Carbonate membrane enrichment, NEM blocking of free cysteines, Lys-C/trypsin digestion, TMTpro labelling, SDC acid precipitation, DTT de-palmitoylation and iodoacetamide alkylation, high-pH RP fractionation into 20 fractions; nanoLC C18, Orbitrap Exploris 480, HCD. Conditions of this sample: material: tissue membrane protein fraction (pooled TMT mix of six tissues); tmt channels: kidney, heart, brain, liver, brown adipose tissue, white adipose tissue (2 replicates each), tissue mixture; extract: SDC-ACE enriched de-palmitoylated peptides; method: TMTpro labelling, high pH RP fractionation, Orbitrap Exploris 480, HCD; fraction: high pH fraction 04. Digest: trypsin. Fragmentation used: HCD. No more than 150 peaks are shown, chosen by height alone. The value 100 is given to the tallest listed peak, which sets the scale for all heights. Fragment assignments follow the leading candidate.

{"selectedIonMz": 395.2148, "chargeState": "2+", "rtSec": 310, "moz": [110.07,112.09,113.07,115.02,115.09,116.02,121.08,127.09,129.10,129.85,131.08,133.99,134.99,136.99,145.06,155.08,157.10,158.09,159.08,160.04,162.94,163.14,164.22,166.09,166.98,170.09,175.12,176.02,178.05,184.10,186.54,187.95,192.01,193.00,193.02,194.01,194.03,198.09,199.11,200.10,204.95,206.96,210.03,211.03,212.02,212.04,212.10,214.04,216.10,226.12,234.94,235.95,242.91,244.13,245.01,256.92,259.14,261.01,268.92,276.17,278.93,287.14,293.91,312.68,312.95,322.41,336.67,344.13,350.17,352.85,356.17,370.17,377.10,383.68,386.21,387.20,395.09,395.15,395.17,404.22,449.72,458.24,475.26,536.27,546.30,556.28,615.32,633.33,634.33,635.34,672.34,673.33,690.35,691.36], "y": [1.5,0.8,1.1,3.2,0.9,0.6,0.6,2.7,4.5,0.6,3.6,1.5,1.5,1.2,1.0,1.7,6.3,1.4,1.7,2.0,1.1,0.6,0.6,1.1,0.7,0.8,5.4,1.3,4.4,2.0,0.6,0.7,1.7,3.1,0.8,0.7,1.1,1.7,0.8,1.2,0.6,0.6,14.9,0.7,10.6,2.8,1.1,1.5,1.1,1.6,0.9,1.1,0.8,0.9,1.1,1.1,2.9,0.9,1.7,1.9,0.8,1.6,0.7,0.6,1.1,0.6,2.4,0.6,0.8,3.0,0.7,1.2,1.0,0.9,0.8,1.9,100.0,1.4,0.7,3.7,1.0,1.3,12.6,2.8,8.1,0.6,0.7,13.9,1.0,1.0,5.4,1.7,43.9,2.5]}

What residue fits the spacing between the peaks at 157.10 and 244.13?
A residue mass of 87.03, that of serine (S), matches the observed gap of 87.03.

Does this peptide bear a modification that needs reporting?
No.

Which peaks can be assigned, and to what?
112.09 [imm R-17] | 131.08 [int. SA-28] | 145.06 [int. GS] | 157.10 [b2] | 158.09 [y1-17] | 159.08 [int. SA] | 175.12 [y1] | 198.09 [int. GSA-18] | 200.10 [int. AQ] | 216.10 [int. GSA] | 226.12 [b3-18] | 244.13 [b3] | 259.14 [y2-17] | 276.17 [y2] | 287.14 [int. GSAA] | 336.67 [y7-18(2+)] | 387.20 [y3-17] | 404.22 [y3] | 458.24 [y4-17] | 475.26 [y4] | 546.30 [y5] | 615.32 [y6-18] | 633.33 [y6] | 634.33 [y6 M+1] | 672.34 [y7-18] | 673.33 [y7-17] | 690.35 [y7] | 691.36 [y7 M+1]

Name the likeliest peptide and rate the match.
#1 VGSAAQTR: 0.99

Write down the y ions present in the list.
y1, y2, y3, y4, y5, y6 and y7.

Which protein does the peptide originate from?
ATP synthase F(1) complex subunit alpha, mitochondrial (Atp5f1a, Q03265, Mus musculus), residues 417 to 424.